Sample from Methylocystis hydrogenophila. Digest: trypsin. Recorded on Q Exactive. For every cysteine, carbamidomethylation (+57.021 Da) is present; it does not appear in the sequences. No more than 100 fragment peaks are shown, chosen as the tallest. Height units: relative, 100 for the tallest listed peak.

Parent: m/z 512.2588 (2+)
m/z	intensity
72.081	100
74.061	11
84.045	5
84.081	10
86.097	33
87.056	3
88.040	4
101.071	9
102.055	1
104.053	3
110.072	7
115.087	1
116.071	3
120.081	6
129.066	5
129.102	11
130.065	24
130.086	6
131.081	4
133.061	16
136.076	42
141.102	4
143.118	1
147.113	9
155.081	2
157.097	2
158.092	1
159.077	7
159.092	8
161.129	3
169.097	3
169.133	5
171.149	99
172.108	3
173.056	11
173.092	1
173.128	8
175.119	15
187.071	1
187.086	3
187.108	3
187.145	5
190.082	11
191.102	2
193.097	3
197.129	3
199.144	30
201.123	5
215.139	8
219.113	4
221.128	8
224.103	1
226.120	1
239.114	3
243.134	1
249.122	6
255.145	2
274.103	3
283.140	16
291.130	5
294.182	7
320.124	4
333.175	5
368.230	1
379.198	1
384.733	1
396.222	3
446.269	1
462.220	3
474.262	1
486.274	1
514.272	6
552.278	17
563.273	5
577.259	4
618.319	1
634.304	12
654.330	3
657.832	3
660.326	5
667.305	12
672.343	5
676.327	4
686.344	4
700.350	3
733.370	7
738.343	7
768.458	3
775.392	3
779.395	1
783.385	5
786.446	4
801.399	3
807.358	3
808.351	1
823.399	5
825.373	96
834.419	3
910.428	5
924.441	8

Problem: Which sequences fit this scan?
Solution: VVSADTFER
How sure: confident

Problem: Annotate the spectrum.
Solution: 72.081 [Imm-V] | 74.061 [Imm-T] | 84.045 [Imm-E-H2O] | 88.040 [Imm-D] | 102.055 [Imm-E] | 120.081 [Imm-F] | 131.081 [internal-SA-CO] | 158.092 [y1-NH3] | 159.077 [internal-SA] | 169.097 [internal-VS-H2O] | 171.149 [a2] | 175.119 [y1] | 187.071 [internal-AD] | 187.108 [internal-VS] | 199.144 [b2] | 221.128 [internal-TF-CO] | 249.122 [internal-TF] | 274.103 [internal-SAD] | 552.278 [y4] | 667.305 [y5] | 738.343 [y6] | 807.358 [y7-H2O] | 808.351 [y7-NH3] | 825.373 [y7] | 924.441 [y8]

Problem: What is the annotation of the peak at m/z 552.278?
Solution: What appears at m/z 552.278 is y4, namely the last 4 residues (TFER), charge 1+.

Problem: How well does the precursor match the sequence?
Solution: With a calculated m/z of 512.2589, the error comes to -0.2 ppm.